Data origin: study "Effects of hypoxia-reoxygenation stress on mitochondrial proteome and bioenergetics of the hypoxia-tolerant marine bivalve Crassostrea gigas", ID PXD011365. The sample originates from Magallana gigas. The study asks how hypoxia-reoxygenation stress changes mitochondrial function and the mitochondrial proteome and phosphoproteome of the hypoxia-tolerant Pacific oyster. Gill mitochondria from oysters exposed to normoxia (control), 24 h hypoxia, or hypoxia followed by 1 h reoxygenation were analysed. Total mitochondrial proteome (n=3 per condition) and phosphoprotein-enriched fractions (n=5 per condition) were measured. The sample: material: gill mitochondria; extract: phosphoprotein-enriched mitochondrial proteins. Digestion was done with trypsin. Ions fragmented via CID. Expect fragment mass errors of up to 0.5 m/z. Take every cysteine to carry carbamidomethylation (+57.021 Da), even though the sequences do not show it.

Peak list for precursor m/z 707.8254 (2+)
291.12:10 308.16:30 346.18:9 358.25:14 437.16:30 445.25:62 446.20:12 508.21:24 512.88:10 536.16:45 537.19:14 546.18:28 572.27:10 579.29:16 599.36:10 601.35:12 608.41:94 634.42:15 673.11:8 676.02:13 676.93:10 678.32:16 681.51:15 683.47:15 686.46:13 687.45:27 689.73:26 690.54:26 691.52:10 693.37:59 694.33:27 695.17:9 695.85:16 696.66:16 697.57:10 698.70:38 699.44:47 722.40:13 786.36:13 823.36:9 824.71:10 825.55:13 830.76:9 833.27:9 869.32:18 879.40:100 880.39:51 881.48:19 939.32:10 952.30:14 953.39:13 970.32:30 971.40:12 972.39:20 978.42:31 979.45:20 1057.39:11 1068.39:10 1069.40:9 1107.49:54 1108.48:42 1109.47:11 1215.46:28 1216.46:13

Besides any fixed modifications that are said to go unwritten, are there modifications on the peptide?
No, none to report.

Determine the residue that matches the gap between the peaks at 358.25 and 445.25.
The distance between the peaks is 87.00, which fits the residue mass of serine (S), 87.03.

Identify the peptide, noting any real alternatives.
FCEVWFTSPNK [secure]

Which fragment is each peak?
ion	m/z
b2	308.16
y3	358.25
b3	437.16
y4	445.25
y4 iso1	446.20
a4	508.21
b4	536.16
b4 iso1	537.19
y5	546.18
y10++	634.42
y6	693.37
y6 iso1	694.33
prec-H2O++	698.70
b5	722.40
b6	869.32
y7	879.40
y7 iso1	880.39
b7-H2O	952.30
b7	970.32
b7 iso1	971.40
y8	978.42
y8 iso1	979.45
b8	1057.39
y9	1107.49
y9 iso1	1108.48